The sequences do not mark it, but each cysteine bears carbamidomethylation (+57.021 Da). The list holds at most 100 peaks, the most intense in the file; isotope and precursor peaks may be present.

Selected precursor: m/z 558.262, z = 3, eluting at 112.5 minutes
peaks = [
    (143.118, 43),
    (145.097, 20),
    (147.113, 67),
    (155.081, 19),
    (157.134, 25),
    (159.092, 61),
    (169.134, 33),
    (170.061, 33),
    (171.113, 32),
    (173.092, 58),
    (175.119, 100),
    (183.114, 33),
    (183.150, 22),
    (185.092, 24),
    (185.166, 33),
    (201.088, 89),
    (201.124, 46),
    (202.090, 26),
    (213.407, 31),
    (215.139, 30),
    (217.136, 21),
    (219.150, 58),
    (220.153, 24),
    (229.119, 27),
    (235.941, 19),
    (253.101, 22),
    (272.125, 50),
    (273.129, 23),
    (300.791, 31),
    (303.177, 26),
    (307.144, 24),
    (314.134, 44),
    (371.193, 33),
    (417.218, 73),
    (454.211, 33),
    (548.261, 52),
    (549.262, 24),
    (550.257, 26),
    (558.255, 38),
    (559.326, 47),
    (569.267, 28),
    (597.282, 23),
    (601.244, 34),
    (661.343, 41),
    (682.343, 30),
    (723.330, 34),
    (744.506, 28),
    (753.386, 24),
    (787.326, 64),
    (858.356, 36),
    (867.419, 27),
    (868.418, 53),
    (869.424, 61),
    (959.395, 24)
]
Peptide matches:
1. PSELTSVTAWM[+15.9949]FCK (firm, 98%)
Elemental formula: C74H113N17O23S2 | Residues the ladder does not order: P1-S2, L4-V7
Matched peaks: 147.113 = y1; 787.326 = y5; 159.092 = W immonium; 314.134 = b3; 858.356 = y6; 601.244 = y4; 723.330 = y5-CH4SO; 454.211 = y3; 959.395 = y7; 307.144 = y2; 185.092 = b2; 597.282 = b6-H2O

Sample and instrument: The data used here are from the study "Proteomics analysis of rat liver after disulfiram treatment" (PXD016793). The sample is from Rattus norvegicus. The sample: strain: Sprague-Dawley; material: liver; treatment: none (standard diet alone); dose: 0 mg/kg body weight; medium: standard diet; time: 12 weeks. Proteolysis was carried out with trypsin. Instrument: Q Exactive (fragmentation by HCD).